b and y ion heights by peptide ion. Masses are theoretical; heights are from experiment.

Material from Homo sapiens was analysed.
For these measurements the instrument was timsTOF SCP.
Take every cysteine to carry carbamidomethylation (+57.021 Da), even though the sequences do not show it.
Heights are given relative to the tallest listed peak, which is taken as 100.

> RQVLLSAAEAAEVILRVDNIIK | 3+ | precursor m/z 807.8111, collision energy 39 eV
[
260.197=60 <y2>
285.167=57 <b2>
420.259=94 <b8²⁺>
429.264=69 <y7²⁺>
484.780=73 <b9²⁺>
487.324=62 <y4>
497.319=69 <b4>
555.817=69 <b11²⁺>
591.882=56 <y10²⁺>
602.351=77 <y5>
610.404=36 <b5>
620.338=83 <b12²⁺>
656.403=48 <y11²⁺>
669.872=79 <b13²⁺>
697.436=73 <b6>
827.480=65 <y15²⁺>
963.057=67 <y18²⁺>
968.055=83 <b18²⁺>
968.552=59 <b9>
1025.076=100 <b19²⁺>
1081.618=94 <b20²⁺>
1083.688=53 <y9>
1138.160=44 <b21²⁺>
]

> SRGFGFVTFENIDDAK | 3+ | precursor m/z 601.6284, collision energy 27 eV
[
326.664=52 <b6²⁺>
333.177=33 <y3>
338.169=39 <y6²⁺>
376.198=55 <b7²⁺>
426.722=51 <b8²⁺>
448.204=67 <y4>
448.230=29 <b4>
476.225=49 <y8²⁺>
500.256=30 <b9²⁺>
505.252=44 <b5>
526.748=55 <y9²⁺>
561.288=33 <y5>
652.320=100 <b6>
675.331=33 <y6>
678.328=10 <y12²⁺>
751.389=89 <b7>
804.373=59 <y7>
852.436=40 <b8>
951.442=39 <y8>
999.505=20 <b9>
1052.490=49 <y9>
1128.547=9 <b10>
]

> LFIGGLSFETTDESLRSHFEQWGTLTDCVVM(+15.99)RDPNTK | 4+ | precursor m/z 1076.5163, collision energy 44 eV
[
261.160=100 <b2>
374.244=74 <b3>
459.256=43 <y4>
488.287=25 <b5>
601.371=100 <b6>
688.403=71 <b7>
927.468=46 <b17²⁺>
]

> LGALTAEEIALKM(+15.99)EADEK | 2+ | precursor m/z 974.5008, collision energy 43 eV
[
355.234=55 <b4>
527.319=82 <b6>
656.361=100 <b7>
738.297=69 <y6>
785.404=29 <b8>
866.392=60 <y7>
898.488=74 <b9>
1050.514=69 <y9>
1492.720=22 <y13>
]

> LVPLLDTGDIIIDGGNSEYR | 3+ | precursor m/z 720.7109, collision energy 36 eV
[
213.160=54 <b2>
310.213=65 <b3>
338.182=74 <y2>
423.297=26 <b4>
536.381=53 <b5>
554.257=54 <y4>
651.408=54 <b6>
668.300=62 <y5>
676.328=94 <y12²⁺>
725.321=46 <y6>
752.455=87 <b7>
782.343=100 <y7>
809.477=51 <b8>
897.370=55 <y8>
924.504=54 <b9>
974.487=47 <y18²⁺>
1010.454=46 <y9>
1037.588=43 <b10>
1123.538=47 <y10>
1150.672=36 <b11>
]

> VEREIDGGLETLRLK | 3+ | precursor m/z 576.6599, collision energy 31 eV
[
260.197=40 <y2>
315.719=51 <y5²⁺>
371.690=58 <b6²⁺>
380.240=100 <y6²⁺>
400.201=76 <b7²⁺>
416.298=82 <y3>
428.712=46 <b8²⁺>
436.782=43 <y7²⁺>
465.293=51 <y8²⁺>
485.254=54 <b9²⁺>
493.803=81 <y9²⁺>
514.262=37 <b4>
529.382=42 <y4>
549.775=55 <b10²⁺>
551.317=51 <y10²⁺>
600.299=38 <b11²⁺>
627.346=53 <b5>
630.430=82 <y5>
734.891=57 <b13²⁺>
742.373=47 <b6>
750.431=35 <y13²⁺>
759.472=55 <y6>
791.433=42 <b14²⁺>
799.394=25 <b7>
814.952=37 <y14²⁺>
856.416=79 <b8>
872.556=36 <y7>
929.578=57 <y8>
969.500=22 <b9>
986.599=35 <y9>
1098.543=32 <b10>
]

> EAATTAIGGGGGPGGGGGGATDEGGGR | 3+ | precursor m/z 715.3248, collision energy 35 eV
[
373.172=76 <b4>
474.219=85 <b5>
658.285=79 <y17²⁺>
715.306=74 <y19²⁺>
715.362=25 <b8>
835.878=100 <y22²⁺>
]

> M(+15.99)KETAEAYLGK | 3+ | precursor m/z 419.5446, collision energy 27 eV
[
204.134=24 <y2>
240.644=38 <y4²⁺>
276.138=26 <b2>
317.218=100 <y3>
389.176=25 <b7²⁺>
405.180=22 <b3>
480.282=43 <y4>
506.228=35 <b4>
551.319=18 <y5>
577.265=18 <b5>
680.361=25 <y6>
706.308=16 <b6>
751.398=13 <y7>
777.345=18 <b7>
940.408=29 <b8>
]

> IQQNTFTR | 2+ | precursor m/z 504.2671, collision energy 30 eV
[
276.167=28 <y2>
370.208=14 <b3>
423.235=29 <y3>
524.283=27 <y4>
638.326=14 <y5>
732.367=16 <b6>
766.384=100 <y6>
894.443=52 <y7>
]

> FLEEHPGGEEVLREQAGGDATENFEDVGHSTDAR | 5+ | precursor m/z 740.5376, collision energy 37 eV
[
246.156=36 <y2>
372.175=70 <y7²⁺>
462.231=52 <y4>
479.223=48 <y9²⁺>
543.744=13 <y10²⁺>
549.263=100 <y5>
563.246=49 <b10²⁺>
617.278=85 <y11²⁺>
656.304=61 <b5>
674.300=65 <y12²⁺>
686.322=12 <y6>
738.821=57 <y13²⁺>
743.343=40 <y7>
789.345=42 <y14²⁺>
842.411=32 <y8>
910.888=44 <y17²⁺>
957.438=26 <y9>
1025.977=46 <b19²⁺>
1086.481=31 <y10>
]

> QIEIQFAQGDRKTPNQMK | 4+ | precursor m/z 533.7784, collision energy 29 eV
[
203.610=3 <y3²⁺>
278.153=35 <y2>
371.193=37 <b3>
406.212=20 <y3>
484.277=63 <b4>
501.779=46 <y8²⁺>
587.803=37 <y10²⁺>
612.335=27 <b5>
617.308=45 <y5>
651.833=49 <y11²⁺>
687.351=22 <y12²⁺>
718.355=9 <y6>
759.404=38 <b6>
760.886=100 <y13²⁺>
824.915=38 <y14²⁺>
846.450=30 <y7>
881.457=32 <y15²⁺>
1002.520=23 <y17²⁺>
1015.521=3 <b9>
]

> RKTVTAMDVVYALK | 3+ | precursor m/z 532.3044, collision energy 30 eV
[
260.197=28 <y2>
329.206=45 <b6²⁺>
331.234=19 <y3>
346.721=55 <y6²⁺>
386.251=77 <b3>
394.726=33 <b7²⁺>
452.239=38 <b8²⁺>
469.754=26 <y8²⁺>
485.319=45 <b4>
494.297=100 <y4>
501.774=52 <b9²⁺>
505.273=18 <y9²⁺>
551.308=34 <b10²⁺>
586.367=35 <b5>
593.366=14 <y5>
605.331=15 <y11²⁺>
632.840=28 <b11²⁺>
657.404=32 <b6>
692.434=36 <y6>
788.445=13 <b7>
807.461=35 <y7>
903.472=25 <b8>
938.502=35 <y8>
1009.539=14 <y9>
1110.586=11 <y10>
]